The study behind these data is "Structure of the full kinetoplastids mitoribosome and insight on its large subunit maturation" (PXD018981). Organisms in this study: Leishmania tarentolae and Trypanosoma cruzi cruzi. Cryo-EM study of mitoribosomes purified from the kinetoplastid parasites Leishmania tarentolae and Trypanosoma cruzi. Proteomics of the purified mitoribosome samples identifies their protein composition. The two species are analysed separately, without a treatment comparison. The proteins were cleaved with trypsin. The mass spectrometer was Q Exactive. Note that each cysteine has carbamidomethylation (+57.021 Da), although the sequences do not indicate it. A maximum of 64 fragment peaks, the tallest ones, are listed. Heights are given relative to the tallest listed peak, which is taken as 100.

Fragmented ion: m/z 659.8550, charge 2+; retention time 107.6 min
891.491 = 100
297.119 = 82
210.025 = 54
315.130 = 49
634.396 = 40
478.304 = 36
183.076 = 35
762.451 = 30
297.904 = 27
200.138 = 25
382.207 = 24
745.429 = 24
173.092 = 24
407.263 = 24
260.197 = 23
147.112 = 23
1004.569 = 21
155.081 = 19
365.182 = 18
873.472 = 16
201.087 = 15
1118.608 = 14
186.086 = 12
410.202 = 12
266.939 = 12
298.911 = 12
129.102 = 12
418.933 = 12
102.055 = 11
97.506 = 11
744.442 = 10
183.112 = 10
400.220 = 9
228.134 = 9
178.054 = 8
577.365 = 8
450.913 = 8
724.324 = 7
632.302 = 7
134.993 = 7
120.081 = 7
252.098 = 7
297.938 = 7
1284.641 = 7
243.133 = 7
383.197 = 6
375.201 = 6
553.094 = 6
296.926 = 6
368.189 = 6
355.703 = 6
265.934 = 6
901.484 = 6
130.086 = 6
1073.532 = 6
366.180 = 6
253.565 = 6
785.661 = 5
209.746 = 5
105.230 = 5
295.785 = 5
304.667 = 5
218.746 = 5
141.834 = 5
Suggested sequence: EANIEQGVAFLK
Probability correct: 99%
Mods: none; Elemental formula: C59H95N15O19; Monoisotopic mass: 1317.6929 Da; Precursor error: +2.0 ppm; Bond coverage: 10 of 11; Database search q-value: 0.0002
Peak labels: 147.112 -> y1 +K | 260.197 -> y2 +L | 407.263 -> y3 +F | 478.304 -> y4 +A | 577.365 -> y5 +V | 634.396 -> y6 +G | 762.451 -> y7 +Q | 891.491 -> y8 +E | 1004.569 -> y9 +I | 1118.608 -> y10 +N | 201.087 -> b2 +EA | 315.130 -> b3 +N | 129.102 -> y1-H2O | 130.086 -> y1-NH3 | 745.429 -> y7-NH3 | 873.472 -> y8-H2O | 183.076 -> b2-H2O | 297.119 -> b3-H2O | 410.202 -> b4-H2O | 724.324 -> b7-H2O | 102.055 -> a1 | 173.092 -> a2 | 186.086 -> int AN | 200.138 -> int NI-CO | 228.134 -> int NI | 243.133 -> int IE | 375.201 -> int GVAF | 120.081 -> imm(F)